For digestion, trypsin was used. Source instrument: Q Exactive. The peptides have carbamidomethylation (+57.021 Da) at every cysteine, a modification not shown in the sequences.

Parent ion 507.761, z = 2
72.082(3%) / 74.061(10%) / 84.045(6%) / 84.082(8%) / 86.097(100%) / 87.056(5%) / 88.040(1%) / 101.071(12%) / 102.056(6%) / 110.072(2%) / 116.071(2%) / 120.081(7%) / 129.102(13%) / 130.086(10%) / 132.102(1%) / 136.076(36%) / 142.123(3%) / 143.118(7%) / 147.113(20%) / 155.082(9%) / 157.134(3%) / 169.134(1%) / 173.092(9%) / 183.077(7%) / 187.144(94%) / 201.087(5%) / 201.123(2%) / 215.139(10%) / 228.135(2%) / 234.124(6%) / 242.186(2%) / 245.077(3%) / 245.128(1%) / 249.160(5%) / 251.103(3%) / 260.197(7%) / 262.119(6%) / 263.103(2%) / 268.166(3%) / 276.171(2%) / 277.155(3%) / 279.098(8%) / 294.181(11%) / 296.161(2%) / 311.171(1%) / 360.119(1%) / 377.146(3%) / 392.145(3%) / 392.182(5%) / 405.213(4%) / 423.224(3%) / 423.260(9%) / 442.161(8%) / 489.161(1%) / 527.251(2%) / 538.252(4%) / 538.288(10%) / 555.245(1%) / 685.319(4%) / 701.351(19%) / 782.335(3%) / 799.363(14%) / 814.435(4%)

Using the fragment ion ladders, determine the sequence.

The precursor appears at m/z 507.761 with charge 2+; its neutral mass is 1013.507 Da.

y fragments, read from the C-terminus, starting with one water and one proton (19.018):
y1 147.113: +128.095 = K
y2 260.197: +113.084 = L/I
y3 423.260: +163.063 = Y
y4 538.288: +115.028 = D
y5 701.351: +163.063 = Y
y6 814.435: +113.084 = L/I
The gap from the last y ion to the whole peptide (MH+) is 200.08, which corresponds to perhaps A + E (order unknown)

That gives {200.08}LYDYLK; these steps do not settle the rest. Any L could be I.

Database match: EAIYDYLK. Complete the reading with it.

The gap of 200.08 is EA, calculated 200.080.
Total: 1013.507 Da calculated, 1013.507 Da from the precursor.

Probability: 0.99
Annotated peaks: imm(L/I) 86.097 | imm(Y) 136.076 | y1+ 147.113 | y5+ 701.351 | y1-H2O+ 129.102 | y4+ 538.288 | y1-NH3+ 130.086 | a2+ 173.092 | y3+ 423.260 | int YDY 442.161 | int YD 279.098 | imm(K-NH3) 84.082 | y2+ 260.197 | b2-H2O+ 183.077 | imm(E-H2O) 84.045 | a1+ 102.056 | int IYD 392.182 | int IY-CO 249.160 | b2+ 201.087 | y6+ 814.435 | int IY 277.155 | int YD-CO 251.103 | y2-H2O+ 242.186 | b3-H2O+ 296.161 | int IYDY 555.245 | imm(D) 88.040
Probable second peptide in the scan: TLNFDEFK/2 at m/z 507.25, with b2+ 215.139 | y2+ 294.181 | y3+ 423.224 | y4+ 538.252 | y5+ 685.319 | y6+ 799.363